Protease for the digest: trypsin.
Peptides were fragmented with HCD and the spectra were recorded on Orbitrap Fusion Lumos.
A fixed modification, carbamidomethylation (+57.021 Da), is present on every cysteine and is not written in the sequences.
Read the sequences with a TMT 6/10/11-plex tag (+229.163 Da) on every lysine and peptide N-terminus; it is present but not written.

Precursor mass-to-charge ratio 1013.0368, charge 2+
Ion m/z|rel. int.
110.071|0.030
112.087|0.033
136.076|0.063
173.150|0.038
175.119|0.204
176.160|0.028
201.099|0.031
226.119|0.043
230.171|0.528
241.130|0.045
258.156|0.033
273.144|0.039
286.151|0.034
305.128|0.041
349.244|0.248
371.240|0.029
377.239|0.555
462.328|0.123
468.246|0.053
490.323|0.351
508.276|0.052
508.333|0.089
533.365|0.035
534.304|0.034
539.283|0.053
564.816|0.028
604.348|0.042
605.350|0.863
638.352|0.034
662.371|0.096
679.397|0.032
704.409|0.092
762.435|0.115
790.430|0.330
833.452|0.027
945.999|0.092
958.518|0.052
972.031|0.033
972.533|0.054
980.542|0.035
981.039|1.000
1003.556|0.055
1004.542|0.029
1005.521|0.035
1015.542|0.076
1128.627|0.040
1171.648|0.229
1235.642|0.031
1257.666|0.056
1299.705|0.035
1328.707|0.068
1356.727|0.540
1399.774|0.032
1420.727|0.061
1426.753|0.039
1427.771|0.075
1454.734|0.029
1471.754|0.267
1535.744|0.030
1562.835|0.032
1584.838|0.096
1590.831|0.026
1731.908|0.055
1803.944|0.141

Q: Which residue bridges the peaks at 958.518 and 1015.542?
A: Spacing 57.024 -> glycine (G), residue mass 57.021.

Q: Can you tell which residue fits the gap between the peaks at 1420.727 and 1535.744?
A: The interval measures 115.017 and matches asparagine (N) with deamidation, residue mass 115.027.

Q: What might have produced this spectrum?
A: FIN(+0.98)GQPAGLEAVYLM(+15.99)R
Probability: 99%

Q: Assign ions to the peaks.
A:
175.119	y1
1235.642	y11
1420.727	y13
1535.744	y14
377.239	b1
490.323	b2
605.350	b3
662.371	b4
790.430	b5
958.518	b7
1015.542	b8
1128.627	b9
1257.666	b10
1328.707	b11
1427.771	b12
1590.831	b13
258.156	y2-CH4SO
305.128	y2-NH3
371.240	y3-CH4SO
534.304	y4-CH4SO
704.409	y6-CH4SO
833.452	y7-CH4SO
1003.556	y9-CH4SO
1171.648	y11-CH4SO
1299.705	y12-CH4SO
1356.727	y13-CH4SO
1471.754	y14-CH4SO
1584.838	y15-CH4SO
349.244	a1
462.328	a2
762.435	a5
1399.774	a12
1562.835	a13
981.039	precursor-CH4SO++
226.119	int. QP
468.246	int. PAGLE
539.283	int. PAGLEA
112.087	Imm-R-NH3
136.076	Imm-Y
230.171	intact tag

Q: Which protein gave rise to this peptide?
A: Photosystem II reaction center Psb28 protein (psb28, Q31ML0), residues 71 to 86.

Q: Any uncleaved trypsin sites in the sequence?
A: No, none.

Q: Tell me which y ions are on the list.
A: y1, y11, y13 and y14.